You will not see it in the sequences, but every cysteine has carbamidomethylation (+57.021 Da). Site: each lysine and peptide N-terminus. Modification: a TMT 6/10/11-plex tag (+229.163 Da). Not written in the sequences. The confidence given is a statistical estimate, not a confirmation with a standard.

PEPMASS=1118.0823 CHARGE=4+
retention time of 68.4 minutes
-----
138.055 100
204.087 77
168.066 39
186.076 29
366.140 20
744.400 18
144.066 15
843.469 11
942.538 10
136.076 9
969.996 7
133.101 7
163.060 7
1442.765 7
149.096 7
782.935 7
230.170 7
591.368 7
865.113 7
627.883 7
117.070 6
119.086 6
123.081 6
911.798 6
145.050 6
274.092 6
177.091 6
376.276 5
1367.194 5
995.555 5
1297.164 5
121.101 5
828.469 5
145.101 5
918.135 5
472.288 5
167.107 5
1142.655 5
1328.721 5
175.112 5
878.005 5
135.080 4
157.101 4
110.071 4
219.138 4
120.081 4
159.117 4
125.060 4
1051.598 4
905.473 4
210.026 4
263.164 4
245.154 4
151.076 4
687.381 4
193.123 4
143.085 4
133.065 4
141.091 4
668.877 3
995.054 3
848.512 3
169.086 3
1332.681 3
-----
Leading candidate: RLGKPEDCAGIVSFLCSEDASYINGETVVVGGGTPSRL - probable
Chemical formula: C187[13C]8H316N50[15N]2O63S2; Precursor mass error: +5.1 ppm; Share of listed intensity explained: 22%; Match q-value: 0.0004; Measured neutral mass: 4468.300 Da; Order taken from the database: R1-D7, C8-I11, S13-F14, C16-D19, S21-I23, G25-E26, T27-V28, G32-T34, P35-L38
Fragment assignments:
  472.288 y4
  687.381 y7
  744.400 y8
  843.469 y9
  942.538 y10
  1142.655 y12
  1328.721 y14
  1442.765 y15
  627.883 b7++
  828.469 b11++
  878.005 b12++
  995.054 b14++
  1051.598 b15++
  1297.164 b19++
  865.113 b19+++
  1332.681 b20++
  1367.194 b21-H2O++
  120.081 immonium F
  136.076 immonium Y
  230.170 intact tag
  995.555 b14++ isotope

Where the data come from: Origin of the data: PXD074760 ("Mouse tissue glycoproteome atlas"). Source species: Mus musculus. The sample: strain: C57BL/6N; material: small intestine; extract: glycopeptide enriched (ZIC-HILIC); sex: 5 male and 5 female mice plus pooled reference in one TMT set. Enzymatic digestion was performed using trypsin. The peptide ions were fragmented by HCD; the mass spectrometer was Orbitrap Exploris 240.